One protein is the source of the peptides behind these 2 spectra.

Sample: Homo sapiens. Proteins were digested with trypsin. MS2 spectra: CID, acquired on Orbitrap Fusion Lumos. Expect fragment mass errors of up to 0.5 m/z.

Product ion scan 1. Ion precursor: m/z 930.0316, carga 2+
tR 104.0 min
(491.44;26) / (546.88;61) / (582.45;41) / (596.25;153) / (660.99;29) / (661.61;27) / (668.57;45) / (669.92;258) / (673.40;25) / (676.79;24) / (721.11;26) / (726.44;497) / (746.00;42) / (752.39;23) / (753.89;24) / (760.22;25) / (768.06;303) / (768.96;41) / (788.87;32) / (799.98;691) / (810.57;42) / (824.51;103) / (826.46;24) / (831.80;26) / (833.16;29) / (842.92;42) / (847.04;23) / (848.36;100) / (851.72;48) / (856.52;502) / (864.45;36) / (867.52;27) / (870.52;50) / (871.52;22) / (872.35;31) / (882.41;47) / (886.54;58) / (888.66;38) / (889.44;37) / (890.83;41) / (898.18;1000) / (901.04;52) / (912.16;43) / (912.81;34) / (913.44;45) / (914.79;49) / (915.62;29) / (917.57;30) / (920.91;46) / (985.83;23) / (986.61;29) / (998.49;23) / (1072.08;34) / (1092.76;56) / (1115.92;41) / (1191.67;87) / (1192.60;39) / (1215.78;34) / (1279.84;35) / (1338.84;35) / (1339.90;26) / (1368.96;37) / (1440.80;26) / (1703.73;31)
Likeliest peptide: [+229.1629]-FNK[+229.1629]PFVFLM[+15.9949]IE [almost certain, 99%]
Explained peaks:
668.57  y5
1368.96  y9
491.44  b2
1092.76  b5
1191.67  b6
596.25  b6^2+
1338.84  b7
669.92  b7^2+
726.44  b8^2+
799.98  b9^2+
856.52  b10^2+
917.57  a4
848.36  b3 or b10-NH3^2+
1192.60  b6 13C
1339.90  b7 13C

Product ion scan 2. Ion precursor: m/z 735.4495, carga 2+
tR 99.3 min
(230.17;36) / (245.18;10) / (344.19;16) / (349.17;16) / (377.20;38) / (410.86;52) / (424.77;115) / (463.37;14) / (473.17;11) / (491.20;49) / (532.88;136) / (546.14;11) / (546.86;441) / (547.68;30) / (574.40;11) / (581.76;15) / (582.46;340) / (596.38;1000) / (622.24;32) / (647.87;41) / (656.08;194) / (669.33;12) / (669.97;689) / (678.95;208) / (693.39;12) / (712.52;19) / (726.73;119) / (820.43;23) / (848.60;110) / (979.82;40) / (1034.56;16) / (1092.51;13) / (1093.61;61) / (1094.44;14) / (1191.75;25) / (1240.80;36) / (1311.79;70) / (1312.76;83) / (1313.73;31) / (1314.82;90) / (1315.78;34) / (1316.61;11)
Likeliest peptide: [+229.1629]-FNK[+229.1629]PFVFL [almost certain, 99%]
Explained peaks:
622.24  y5
979.82  y6
1093.61  y7
377.20  b1
491.20  b2
848.60  b3
546.86  b5^2+
1191.75  b6
596.38  b6^2+
669.97  b7^2+
820.43  a3
726.73  parent-H2O^2+
1094.44  y7 13C

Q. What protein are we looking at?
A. Alpha-1-antitrypsin (SERPINA1, P01009).

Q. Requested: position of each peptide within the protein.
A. FNKPFVFL (390-397), FNKPFVFLMIE (390-400).

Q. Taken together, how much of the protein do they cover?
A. Coverage 3% (11/418 residues).